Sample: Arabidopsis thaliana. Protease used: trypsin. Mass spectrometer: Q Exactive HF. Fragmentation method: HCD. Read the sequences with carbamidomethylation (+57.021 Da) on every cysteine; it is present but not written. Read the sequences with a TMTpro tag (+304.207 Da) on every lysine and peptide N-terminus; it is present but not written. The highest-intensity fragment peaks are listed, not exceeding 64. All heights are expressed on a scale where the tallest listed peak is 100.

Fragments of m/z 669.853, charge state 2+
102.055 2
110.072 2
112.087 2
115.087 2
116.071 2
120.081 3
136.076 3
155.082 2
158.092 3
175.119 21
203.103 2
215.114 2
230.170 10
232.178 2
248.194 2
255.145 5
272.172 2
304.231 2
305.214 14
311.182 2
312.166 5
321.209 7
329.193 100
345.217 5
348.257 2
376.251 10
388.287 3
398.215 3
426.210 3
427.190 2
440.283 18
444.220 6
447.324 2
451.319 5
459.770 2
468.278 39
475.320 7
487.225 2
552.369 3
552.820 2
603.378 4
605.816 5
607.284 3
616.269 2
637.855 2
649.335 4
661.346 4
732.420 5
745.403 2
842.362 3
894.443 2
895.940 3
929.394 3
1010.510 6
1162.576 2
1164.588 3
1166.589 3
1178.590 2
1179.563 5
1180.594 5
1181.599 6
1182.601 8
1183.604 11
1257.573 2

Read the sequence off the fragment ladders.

Converting the precursor at m/z 669.853 (2+) to neutral mass gives 1337.691 Da.

y series, read from the C-terminus, starting from water plus a proton (19.018):
y1 175.119: +156.101 = R
y2 272.172: +97.053 = P
y3 329.193: +57.021 = G
y4 444.220: +115.027 = a gap consistent with D
y5 607.284: +163.064 = Y
Subtract the last y ion from the whole peptide (MH+): 731.41 = an unresolved gap

b ions in order from the N-terminus, measured from a proton (1.007):
b1 376.251: +375.244 = A with the terminal +304.21
b2 475.320: +99.069 = V
b3 603.378: +128.058 = Q
b4 732.420: +129.042 = E
b6 1010.510: +278.090 = perhaps D + Y, or F + M, or M + M(+15.99) (order unknown)
b8 1164.588: +154.078 = perhaps G + P (order unknown)
Step from the final b ion to the whole peptide (MH+ - H2O): 156.10 = R

That gives AVQEY{115.027}GPR; these steps do not settle the rest.

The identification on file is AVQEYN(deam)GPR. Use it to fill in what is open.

115.027 Da is N(deam), whose residues add up to 115.027.
Total: 1337.690 Da calculated, 1337.691 Da from the precursor.

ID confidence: 0.99
What each peak is: 102.055 [immonium E] | 112.087 [immonium R-NH3] | 136.076 [immonium Y] | 155.082 [internal GP] | 158.092 [y1-NH3] | 175.119 [y1] | 255.145 [y2-NH3] | 272.172 [y2] | 305.214 [tag ion] | 311.182 [y3-H2O] | 312.166 [y3-NH3] | 329.193 [y3] | 348.257 [a1] | 376.251 [b1] | 426.210 [y4-H2O] | 427.190 [y4-NH3] | 444.220 [y4] | 447.324 [a2] | 475.320 [b2] | 603.378 [b3] | 607.284 [y5] | 732.420 [b4] | 1010.510 [b6] | 1164.588 [b8]